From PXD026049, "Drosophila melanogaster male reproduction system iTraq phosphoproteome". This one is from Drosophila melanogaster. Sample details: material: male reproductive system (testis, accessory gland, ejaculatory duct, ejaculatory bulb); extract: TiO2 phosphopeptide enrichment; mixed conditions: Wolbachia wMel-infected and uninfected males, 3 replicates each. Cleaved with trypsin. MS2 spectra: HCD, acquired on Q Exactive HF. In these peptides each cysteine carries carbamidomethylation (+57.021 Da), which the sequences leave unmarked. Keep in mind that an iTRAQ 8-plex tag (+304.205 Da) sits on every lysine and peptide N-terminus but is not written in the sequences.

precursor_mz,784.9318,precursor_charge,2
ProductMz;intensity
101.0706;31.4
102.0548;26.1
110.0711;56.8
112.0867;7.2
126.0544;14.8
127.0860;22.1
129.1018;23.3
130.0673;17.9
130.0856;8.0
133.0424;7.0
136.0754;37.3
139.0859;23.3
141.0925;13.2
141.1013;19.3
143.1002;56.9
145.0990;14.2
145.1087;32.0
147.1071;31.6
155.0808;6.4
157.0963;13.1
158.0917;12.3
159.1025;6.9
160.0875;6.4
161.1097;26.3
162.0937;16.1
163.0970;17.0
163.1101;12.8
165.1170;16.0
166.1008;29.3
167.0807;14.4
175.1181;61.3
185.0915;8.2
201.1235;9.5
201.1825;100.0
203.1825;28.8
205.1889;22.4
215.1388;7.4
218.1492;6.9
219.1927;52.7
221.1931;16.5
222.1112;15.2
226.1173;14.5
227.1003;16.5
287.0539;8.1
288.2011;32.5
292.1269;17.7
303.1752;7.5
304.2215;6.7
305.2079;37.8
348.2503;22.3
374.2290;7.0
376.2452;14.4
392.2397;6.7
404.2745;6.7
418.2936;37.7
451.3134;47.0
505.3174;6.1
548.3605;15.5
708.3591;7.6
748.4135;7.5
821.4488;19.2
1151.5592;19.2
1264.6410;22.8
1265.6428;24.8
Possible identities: {"INTDIYQELR": "99%"}
Modifications: only the fixed ones | Chemical formula: C62[13C]7H113N18[15N]O22 | Error: -1.4 ppm | Explained intensity: 28% | Organism: Drosophila melanogaster | Measured neutral mass: 1567.849 Da
Ions assigned:
- imm Q, 101.07
- imm E, 102.05
- imm R-NH3, 112.09
- imm Y, 136.08
- y1-NH3, 158.09
- y1, 175.12
- y2, 288.20
- tag ion, 305.21
- b1, 418.29
- y5, 708.36
- b4, 748.41
- y6, 821.45
- y9, 1151.56
- b8-NH3, 1264.64
- b8-NH3 M+1, 1265.64